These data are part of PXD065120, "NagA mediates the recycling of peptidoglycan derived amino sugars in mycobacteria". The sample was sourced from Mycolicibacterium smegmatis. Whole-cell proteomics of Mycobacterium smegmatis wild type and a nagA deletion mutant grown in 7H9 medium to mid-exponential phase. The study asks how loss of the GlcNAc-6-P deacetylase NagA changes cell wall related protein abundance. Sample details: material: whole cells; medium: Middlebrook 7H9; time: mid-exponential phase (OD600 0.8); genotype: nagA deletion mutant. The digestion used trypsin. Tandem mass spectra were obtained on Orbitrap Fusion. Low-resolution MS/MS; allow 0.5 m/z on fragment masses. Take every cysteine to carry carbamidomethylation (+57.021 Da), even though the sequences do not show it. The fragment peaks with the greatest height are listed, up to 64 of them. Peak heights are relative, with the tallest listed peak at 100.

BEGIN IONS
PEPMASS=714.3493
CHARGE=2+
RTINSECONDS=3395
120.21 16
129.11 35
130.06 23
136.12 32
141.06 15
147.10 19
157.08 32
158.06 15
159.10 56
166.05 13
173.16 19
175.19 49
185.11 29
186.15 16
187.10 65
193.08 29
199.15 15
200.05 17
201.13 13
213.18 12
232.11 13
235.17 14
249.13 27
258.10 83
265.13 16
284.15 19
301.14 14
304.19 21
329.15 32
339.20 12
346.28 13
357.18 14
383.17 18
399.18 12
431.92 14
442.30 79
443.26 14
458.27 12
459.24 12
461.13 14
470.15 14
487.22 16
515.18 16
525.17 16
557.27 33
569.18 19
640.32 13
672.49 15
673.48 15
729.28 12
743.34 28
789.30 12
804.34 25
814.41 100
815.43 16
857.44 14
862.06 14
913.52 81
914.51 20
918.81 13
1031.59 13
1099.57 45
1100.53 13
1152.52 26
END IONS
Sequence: GEAAWVAADDGPIR
ID confidence: 0.99
Formula: C62H94N18O21
Theoretical neutral mass: 1426.6841 Da
Precursor mass error: -0.0 ppm
Intensity explained: 48%
Bonds covered: 10 of 13
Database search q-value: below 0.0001
Protein match: mannose-6-phosphate isomerase (manA, I7G517)
Position in protein: 379-392
Species: Mycolicibacterium smegmatis
Order taken from the database: G1-E2, G11-I13
Fragment assignments:
ion	m/z
y1-H2O	157.08
y1	175.19
b2	187.10
b3	258.10
a4	301.14
b4	329.15
y4	442.30
y4 M+1	443.26
a5	487.22
b5	515.18
y5	557.27
y6	672.49
y7	743.34
y8	814.41
y8 M+1	815.43
y9	913.52
y9 M+1	914.51
y10	1099.57
y10 M+1	1100.53